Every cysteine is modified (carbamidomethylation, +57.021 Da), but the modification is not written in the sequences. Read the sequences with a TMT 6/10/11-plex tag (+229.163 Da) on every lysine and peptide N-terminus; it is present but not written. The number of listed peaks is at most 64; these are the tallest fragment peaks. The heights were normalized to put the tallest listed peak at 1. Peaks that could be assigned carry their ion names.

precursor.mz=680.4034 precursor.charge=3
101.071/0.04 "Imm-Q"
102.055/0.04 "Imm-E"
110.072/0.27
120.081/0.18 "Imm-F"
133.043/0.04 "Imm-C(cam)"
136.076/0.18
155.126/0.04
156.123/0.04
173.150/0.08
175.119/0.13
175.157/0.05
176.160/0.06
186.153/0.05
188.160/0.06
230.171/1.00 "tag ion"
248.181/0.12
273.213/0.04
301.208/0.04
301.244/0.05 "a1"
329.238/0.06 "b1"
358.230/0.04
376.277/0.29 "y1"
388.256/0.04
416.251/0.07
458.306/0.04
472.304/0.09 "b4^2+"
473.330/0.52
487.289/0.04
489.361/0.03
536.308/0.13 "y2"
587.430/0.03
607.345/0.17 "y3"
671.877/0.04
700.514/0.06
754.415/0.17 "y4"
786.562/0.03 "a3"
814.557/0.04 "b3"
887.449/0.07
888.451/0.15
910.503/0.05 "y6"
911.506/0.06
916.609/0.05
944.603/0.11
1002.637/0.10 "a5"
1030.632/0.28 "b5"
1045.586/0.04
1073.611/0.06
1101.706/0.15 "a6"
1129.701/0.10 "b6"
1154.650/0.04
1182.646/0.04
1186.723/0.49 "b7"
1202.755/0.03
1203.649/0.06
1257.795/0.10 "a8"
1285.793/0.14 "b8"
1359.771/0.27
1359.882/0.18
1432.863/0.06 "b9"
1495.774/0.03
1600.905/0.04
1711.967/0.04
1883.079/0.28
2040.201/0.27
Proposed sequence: VKQESVGVFACK
Posterior probability: 99%
PTMs: only the fixed ones | Share of listed intensity explained: 49% | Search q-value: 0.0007 | Organism: Homo sapiens | Neutral mass: 2038.188 Da

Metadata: Sample: Homo sapiens. Recorded for this sample: strain: iPSC line with NKX2-1 GFP and SFTPC tdTomato reporters; material: iPSC-derived alveolar epithelial type 2 cells; genotype: doxycycline-inducible KRAS G12D in AAVS1; extract: whole proteome; tmt mix: doxycycline vs vehicle. Proteolytic enzyme: trypsin. Spectrometer: Q Exactive HF-X. Peaks come from MaxQuant's processed lists, in which most multiply charged fragments are given as 1+.